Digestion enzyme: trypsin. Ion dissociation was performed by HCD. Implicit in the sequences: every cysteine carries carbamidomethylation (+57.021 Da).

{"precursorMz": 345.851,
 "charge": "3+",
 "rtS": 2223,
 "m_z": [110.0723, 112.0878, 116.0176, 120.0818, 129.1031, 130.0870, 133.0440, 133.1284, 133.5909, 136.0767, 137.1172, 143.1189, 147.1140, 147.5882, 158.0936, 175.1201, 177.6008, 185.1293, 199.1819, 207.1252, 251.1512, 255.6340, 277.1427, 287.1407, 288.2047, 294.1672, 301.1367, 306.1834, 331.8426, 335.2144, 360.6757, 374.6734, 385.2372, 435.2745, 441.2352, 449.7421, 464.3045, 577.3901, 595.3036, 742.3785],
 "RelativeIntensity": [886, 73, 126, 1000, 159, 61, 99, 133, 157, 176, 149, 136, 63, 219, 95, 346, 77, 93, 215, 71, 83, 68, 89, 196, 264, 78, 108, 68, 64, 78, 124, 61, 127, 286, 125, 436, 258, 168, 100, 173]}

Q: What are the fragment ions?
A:
mz,ion
175.12,y_1+
288.20,y_2+
435.27,y_3+
595.30,y_4+
742.38,y_5+
449.74,y_6++
294.17,b_2+
147.59,b_2++
441.24,b_3+
301.14,b_4++
374.67,b_5++
158.09,y_1-NH3+
277.14,b_2-NH3+
110.07,imm H
112.09,imm R-NH3
120.08,imm F
133.04,imm C(cam)

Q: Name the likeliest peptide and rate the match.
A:
1) HRFCFLR	99%

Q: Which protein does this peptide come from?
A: Replication termination factor 2 (RTF2, Q9BY42), residues 132 to 138.